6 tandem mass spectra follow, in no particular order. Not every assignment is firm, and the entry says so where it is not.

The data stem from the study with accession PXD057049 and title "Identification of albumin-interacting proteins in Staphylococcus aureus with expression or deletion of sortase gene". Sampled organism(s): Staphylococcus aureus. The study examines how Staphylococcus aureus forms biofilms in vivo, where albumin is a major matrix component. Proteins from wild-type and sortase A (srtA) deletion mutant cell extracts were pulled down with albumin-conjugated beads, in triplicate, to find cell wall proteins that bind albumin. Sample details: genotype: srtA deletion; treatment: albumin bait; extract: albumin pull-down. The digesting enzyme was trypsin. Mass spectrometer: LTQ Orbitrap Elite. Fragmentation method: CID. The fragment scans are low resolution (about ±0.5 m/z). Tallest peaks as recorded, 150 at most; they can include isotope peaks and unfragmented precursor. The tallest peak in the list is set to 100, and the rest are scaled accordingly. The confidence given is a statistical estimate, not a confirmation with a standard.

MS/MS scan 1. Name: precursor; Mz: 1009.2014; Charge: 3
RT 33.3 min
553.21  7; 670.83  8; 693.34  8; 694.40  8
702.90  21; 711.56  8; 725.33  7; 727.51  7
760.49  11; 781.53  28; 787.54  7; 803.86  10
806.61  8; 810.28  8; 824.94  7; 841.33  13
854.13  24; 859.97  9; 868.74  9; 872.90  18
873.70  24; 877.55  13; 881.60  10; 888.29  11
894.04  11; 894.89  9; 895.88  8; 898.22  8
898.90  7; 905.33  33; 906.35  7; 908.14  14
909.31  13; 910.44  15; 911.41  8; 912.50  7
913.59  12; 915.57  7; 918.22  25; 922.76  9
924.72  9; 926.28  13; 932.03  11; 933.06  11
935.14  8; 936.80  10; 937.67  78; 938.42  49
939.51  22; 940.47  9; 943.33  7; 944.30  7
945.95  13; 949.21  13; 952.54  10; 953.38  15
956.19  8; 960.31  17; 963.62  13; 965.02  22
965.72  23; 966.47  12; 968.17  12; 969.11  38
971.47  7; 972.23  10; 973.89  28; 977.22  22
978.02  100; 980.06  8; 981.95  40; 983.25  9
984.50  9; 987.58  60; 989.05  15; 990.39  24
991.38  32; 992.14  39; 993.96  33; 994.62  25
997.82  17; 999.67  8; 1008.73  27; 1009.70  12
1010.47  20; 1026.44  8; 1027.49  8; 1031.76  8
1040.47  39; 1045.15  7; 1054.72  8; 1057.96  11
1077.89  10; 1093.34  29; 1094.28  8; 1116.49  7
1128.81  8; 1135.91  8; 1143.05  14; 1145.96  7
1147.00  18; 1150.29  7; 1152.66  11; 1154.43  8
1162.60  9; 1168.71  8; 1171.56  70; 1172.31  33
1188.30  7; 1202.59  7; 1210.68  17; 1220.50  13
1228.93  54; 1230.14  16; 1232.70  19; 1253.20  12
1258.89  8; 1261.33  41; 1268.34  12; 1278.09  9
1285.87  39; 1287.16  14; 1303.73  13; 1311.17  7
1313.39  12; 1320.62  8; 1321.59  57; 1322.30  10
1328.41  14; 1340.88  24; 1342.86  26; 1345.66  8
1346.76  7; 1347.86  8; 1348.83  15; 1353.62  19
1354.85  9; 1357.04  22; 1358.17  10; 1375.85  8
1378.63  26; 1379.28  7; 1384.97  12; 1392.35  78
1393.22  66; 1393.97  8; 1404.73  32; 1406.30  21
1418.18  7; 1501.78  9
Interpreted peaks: 711.56 (y6); 810.28 (y7 +V); 1345.66 (y12); 872.90 (y16^2); 993.96 (y18^2 +IK); 1093.34 (y20^2 +AQ); 1171.56 (y22^2 +GV); 1228.93 (y23^2 +N(+0.98)); 1285.87 (y24^2 +N); 1321.59 (y25^2 +A); 1357.04 (y26^2 +A); 1406.30 (y27^2 +V); 1040.47 (b11); 1378.63 (b14 +IKP); 926.28 (b19^2); 553.21 (b6-NH3); 725.33 (b8-NH3); 841.33 (b9 or b17^2); 1346.76 (y12 isotope)
Leading candidate: LTVAANN(+0.98)GVAQIKPTNSGLYTTVYDKTGK
Confidence in the match: outside chance, 20%
Could also be: LTVAANNGVAQ(+0.98)IKPTNSGLYTTVYDKTGK, outside chance, 15%; LTVAANNGVAQIKPTN(+0.98)SGLYTTVYDKTGK, outside chance, 15%; something unlisted, uncertain, 50%
The site of the modification is ambiguous.
Observed mass: 3024.582 Da

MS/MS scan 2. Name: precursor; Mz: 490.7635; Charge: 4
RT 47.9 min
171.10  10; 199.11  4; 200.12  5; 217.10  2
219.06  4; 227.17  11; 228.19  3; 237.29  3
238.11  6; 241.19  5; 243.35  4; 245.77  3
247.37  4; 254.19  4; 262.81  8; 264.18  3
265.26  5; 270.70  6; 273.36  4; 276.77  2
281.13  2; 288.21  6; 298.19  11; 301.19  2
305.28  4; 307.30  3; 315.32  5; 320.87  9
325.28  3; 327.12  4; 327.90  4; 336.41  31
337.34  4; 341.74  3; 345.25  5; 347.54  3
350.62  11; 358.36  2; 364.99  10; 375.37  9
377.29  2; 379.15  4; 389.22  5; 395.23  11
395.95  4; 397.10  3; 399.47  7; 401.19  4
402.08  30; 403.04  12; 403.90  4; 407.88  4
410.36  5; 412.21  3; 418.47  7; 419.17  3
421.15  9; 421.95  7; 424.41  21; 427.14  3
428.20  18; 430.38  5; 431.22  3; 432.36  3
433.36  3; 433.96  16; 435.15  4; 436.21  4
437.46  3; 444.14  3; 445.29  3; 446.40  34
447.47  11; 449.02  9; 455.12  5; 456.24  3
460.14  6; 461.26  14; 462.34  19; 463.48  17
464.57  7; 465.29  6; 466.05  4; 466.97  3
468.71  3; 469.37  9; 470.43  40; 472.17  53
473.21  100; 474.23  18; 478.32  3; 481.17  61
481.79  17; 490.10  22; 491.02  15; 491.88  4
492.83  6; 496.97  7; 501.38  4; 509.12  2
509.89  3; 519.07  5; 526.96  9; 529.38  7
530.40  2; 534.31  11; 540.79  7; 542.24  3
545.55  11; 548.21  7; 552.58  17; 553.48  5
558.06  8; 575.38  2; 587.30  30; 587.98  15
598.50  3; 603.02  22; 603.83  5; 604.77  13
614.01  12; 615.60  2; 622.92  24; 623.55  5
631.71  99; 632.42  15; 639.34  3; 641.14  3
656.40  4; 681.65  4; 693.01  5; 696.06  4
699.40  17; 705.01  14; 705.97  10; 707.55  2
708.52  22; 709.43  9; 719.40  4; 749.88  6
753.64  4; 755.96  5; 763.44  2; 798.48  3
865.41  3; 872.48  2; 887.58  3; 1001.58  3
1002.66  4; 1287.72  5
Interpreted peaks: 288.21 (y2 +LR); 375.37 (y3 +S); 446.40 (y4 +A); 424.41 (y7^2 +C(+71.04)KV); 481.17 (y8^2 +L); 603.02 (y10^2 +DE); 631.71 (y11^2 +G); 705.01 (y12^2 +F); 470.43 (y12^3); 699.40 (b6); 350.62 (b6^2); 1287.72 (b11); 708.52 (b12^2 +K); 534.31 (b5-H2O); 545.55 (y5 or y9^2); 552.58 (b5 or b15-H2O^3); 447.47 (y4 isotope)
Leading candidate: SLHTLFGDELC(+71.04)KVASLR
Confidence in the match: favoured, 75%
Could also be: something unlisted, outside chance, 25%
Observed mass: 1959.025 Da

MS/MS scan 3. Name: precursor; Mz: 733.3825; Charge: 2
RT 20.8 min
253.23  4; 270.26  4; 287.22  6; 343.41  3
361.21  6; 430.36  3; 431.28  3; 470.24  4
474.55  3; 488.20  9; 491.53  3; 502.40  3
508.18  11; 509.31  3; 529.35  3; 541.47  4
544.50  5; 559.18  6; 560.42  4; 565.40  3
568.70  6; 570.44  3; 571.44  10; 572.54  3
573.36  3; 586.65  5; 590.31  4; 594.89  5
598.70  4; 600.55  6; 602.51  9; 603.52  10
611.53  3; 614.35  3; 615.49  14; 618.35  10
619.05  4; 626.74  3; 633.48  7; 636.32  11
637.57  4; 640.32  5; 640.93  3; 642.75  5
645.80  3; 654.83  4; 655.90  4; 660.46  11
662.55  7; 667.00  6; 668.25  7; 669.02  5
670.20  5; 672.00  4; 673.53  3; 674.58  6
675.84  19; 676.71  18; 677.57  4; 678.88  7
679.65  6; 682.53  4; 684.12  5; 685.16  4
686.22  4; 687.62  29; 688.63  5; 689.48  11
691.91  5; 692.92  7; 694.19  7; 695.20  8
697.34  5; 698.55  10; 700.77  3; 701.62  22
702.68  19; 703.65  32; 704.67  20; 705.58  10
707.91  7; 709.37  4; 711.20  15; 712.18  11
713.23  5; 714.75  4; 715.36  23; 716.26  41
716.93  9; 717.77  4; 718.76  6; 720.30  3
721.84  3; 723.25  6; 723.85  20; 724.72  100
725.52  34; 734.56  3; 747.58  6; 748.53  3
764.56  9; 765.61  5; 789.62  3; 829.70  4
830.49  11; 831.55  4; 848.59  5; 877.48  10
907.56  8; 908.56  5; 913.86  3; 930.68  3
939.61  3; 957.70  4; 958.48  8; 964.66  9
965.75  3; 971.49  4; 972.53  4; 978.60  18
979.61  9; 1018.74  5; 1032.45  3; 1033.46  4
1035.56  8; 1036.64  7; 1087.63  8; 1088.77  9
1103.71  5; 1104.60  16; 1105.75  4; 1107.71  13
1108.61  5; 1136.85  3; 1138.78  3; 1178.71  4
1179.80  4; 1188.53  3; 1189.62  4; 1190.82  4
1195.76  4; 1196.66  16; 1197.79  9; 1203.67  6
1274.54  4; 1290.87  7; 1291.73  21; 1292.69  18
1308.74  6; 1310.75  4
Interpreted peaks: -
Leading candidate: unknown
Observed mass: 1464.750 Da

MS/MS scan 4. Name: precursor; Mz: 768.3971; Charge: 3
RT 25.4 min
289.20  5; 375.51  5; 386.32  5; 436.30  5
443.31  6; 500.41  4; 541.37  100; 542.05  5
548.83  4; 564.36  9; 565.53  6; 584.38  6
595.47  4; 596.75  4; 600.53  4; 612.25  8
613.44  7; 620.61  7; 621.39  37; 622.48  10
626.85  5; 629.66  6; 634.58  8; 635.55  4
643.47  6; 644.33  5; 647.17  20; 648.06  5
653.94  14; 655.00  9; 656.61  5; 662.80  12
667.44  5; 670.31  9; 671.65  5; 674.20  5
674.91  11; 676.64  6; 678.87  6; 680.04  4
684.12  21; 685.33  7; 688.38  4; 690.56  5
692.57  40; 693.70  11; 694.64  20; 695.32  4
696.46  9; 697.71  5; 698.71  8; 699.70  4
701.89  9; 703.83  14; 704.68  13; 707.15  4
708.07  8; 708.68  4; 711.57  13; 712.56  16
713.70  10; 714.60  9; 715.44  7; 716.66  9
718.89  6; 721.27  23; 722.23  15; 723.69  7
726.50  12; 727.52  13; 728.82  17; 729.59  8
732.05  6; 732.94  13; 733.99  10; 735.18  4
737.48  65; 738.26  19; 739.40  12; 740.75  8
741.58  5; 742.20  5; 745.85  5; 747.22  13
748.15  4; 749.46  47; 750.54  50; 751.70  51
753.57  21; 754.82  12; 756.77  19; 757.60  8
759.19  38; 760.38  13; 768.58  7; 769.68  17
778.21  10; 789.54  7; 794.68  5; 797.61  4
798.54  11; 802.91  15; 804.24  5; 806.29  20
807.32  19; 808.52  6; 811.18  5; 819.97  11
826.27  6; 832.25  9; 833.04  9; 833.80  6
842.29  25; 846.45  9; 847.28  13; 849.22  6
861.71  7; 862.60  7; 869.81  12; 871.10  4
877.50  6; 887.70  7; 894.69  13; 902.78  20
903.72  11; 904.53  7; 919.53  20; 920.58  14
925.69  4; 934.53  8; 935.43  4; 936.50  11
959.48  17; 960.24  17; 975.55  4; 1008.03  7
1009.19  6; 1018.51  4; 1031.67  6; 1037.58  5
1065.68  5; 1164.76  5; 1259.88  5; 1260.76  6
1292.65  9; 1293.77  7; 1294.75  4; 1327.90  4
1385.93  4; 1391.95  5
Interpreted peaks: 289.20 (y2 +NR); 436.30 (y3 +M(+15.99)); 564.36 (y4 +Q); 621.39 (y5 +G); 692.57 (y6 +A); 749.46 (y7 +G); 862.60 (y8 +I); 919.53 (y9 +G); 1018.51 (y10 +V); 802.91 (y15^2); 846.45 (y16^2 +S); 959.48 (y18^2 +IL); 386.32 (b4); 778.21 (b15^2); 842.29 (b17^2 +GA); 934.53 (b19^2 +GQ); 684.12 (b13-H2O^2); 712.56 (b14-H2O^2); 622.48 (y5 isotope); 693.70 (y6 isotope); 920.58 (y9 isotope)
Leading candidate: SNAIILSNNKQ(+0.98)TVGIGAGQM(+15.99)NR
Confidence in the match: uncertain, 40%
Could also be: SNAIILSNN(+0.98)KQTVGIGAGQM(+15.99)NR, outside chance, 30%; SNAIILSN(+0.98)NKQTVGIGAGQM(+15.99)NR, outside chance, 25%
The site of the modification is ambiguous.
Observed mass: 2302.169 Da

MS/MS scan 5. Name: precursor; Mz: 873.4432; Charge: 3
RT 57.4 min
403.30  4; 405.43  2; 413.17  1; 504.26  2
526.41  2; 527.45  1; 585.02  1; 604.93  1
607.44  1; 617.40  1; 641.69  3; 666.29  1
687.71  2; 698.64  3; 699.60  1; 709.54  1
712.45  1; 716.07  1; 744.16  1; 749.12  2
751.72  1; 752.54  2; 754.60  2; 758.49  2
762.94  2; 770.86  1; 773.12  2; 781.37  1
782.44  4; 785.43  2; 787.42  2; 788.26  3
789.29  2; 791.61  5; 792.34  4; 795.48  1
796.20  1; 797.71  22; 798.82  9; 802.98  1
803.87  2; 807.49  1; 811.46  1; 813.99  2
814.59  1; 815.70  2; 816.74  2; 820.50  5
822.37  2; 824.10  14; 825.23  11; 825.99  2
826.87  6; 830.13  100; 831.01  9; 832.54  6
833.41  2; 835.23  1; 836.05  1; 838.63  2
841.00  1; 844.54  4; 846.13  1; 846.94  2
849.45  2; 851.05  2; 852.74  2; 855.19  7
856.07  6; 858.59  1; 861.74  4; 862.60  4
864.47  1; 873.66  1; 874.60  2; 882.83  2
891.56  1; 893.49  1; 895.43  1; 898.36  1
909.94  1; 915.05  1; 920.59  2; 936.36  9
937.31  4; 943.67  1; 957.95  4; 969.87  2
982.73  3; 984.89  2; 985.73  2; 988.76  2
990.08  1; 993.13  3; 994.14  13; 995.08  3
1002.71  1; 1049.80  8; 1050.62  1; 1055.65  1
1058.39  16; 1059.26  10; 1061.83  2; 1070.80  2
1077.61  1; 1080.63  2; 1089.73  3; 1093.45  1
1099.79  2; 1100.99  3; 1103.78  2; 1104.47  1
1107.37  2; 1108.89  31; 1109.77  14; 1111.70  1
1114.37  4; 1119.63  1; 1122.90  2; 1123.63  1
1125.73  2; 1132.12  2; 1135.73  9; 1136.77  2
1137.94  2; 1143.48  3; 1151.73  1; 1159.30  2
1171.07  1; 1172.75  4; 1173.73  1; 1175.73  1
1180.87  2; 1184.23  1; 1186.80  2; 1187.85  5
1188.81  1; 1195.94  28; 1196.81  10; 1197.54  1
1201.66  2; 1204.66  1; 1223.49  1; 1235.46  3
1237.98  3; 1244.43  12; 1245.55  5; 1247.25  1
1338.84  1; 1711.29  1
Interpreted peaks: 754.60 (y12^2); 936.36 (y15^2 +YLS); 1058.39 (y17^2 +ED); 1108.89 (y18^2 +T); 1195.94 (y19^2 +C(+71.04)); 1244.43 (y20^2 +P); 830.13 (y20^3); 403.30 (b3 +MPC(+71.04)); 1103.78 (b18^2); 797.71 (y19^3 or y13^2); 824.10 (y20-H2O^3 or y20-NH3^3)
Leading candidate: MPC(+71.04)TEDYLSLILNRLC(+57.02)VLHEK
Confidence in the match: probable, 90%
Could also be: n/a
Calculated mass: 2617.3066 Da
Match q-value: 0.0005
Observed mass: 2617.308 Da

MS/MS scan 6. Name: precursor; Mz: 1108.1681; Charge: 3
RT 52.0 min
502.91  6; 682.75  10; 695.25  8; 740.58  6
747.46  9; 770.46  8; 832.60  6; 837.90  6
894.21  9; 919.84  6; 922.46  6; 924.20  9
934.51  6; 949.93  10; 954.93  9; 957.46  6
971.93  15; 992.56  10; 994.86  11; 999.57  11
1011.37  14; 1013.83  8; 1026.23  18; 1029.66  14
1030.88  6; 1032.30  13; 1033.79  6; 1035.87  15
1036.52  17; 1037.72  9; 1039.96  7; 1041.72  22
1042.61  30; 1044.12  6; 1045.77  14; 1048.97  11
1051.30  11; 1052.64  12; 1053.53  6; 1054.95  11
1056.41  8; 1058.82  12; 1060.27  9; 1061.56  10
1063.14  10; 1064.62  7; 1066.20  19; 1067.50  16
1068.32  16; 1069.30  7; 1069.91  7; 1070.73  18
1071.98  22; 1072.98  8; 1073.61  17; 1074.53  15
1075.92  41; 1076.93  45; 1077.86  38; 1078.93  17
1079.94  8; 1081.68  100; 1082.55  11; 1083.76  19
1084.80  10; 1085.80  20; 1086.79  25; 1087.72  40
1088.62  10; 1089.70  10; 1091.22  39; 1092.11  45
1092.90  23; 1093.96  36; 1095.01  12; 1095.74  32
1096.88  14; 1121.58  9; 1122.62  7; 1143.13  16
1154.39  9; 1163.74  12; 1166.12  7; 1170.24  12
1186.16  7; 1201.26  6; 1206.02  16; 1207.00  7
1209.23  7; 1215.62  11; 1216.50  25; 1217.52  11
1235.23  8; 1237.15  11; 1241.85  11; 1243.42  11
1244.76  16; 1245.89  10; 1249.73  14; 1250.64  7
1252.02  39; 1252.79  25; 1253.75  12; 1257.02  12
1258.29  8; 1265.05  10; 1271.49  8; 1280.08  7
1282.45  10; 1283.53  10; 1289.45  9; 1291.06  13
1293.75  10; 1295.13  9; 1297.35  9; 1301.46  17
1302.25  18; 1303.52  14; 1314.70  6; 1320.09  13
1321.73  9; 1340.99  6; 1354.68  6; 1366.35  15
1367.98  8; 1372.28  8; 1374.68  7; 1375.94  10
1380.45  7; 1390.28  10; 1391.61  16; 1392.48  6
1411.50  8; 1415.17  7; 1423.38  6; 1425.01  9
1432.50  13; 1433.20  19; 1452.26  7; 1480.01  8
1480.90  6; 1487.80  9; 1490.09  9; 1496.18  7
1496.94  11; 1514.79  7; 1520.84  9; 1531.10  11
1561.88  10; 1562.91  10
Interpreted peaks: 747.46 (y7); 992.56 (y9 +AC(+71.04)); 1121.58 (y10 +E); 1249.73 (y11 +K); 1252.02 (y22^2); 1374.68 (y24^2 +FV); 1496.18 (y26^2 +EN); 1561.88 (y27^2 +M); 922.46 (b16^2); 1166.12 (b20^2); 1122.62 (y10 isotope); 1250.64 (y11 isotope)
Leading candidate: TVMENFVAFVDKC(+57.02)C(+57.02)AADDKEAC(+71.04)FAVEGPK
Confidence in the match: outside chance, 35%
Could also be: something unlisted, favoured, 65%
Observed mass: 3321.482 Da